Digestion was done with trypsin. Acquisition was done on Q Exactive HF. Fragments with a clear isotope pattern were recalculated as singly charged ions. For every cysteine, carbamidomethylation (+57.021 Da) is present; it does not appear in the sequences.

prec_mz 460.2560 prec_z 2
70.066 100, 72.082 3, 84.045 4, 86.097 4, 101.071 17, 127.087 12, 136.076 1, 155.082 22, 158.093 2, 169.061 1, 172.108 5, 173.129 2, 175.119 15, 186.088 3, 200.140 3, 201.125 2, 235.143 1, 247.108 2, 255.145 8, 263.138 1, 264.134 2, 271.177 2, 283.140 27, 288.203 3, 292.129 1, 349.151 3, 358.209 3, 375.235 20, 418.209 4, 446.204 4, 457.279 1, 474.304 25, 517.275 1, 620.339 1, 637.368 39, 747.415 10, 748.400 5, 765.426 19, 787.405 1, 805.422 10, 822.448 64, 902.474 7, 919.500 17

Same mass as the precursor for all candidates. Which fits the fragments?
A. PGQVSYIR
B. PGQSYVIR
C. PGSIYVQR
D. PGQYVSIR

PGQYVSIR (D). Ion types: b and y; matched: 7 for A, 7 for B, 4 for C and 10 for D.

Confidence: good
Ions assigned: {"y1": 175.12, "y2": 288.20, "y3": 375.24, "y4": 474.30, "y5": 637.37, "y6": 765.43, "y7": 822.45, "b2": 155.08, "b3": 283.14, "b4": 446.20, "y1-NH3": 158.09, "y2-NH3": 271.18, "y3-NH3": 358.21, "y4-NH3": 457.28, "y5-NH3": 620.34, "y6-H2O": 747.42, "y6-NH3": 748.40, "y7-NH3": 805.42, "a2": 127.09, "a3": 255.15, "a4": 418.21, "prec": 919.50, "int. SI-CO": 173.13, "int. GQ": 186.09, "int. SI": 201.13, "int. YV-CO": 235.14, "int. YV": 263.14, "int. QY-CO": 264.13, "int. QY": 292.13, "int. GQY": 349.15, "immonium P": 70.07, "immonium V": 72.08, "immonium Q-NH3": 84.05, "immonium L/I": 86.10, "immonium Q": 101.07, "immonium Y": 136.08}